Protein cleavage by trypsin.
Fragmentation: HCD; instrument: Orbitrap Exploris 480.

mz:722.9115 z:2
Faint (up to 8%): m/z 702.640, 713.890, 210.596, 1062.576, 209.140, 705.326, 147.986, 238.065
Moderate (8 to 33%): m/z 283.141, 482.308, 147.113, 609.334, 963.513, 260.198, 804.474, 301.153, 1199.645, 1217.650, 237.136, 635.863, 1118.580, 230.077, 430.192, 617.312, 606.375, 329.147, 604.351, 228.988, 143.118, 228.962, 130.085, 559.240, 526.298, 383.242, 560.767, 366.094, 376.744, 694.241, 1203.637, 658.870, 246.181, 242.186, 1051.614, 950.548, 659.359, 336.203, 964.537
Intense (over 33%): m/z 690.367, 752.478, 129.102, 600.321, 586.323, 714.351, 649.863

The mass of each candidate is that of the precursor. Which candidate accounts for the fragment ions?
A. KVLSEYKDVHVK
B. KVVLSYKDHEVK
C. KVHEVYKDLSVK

A - KVLSEYKDVHVK. Per candidate, the matched b and y ions number 12 for A, 9 for B and 8 for C.

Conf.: 99%
Matched peaks:
y1-H2O 129.102
b10(2+) 600.321
b11(2+) 649.863
y4 482.308
y1 147.113
y10(2+) 609.334
b8 963.513
b10 1199.645
y10 1217.650
y1-NH3 130.085
y3 383.242
y11(2+) 658.870
y2 246.181
VHV internal 336.203
b9 1062.576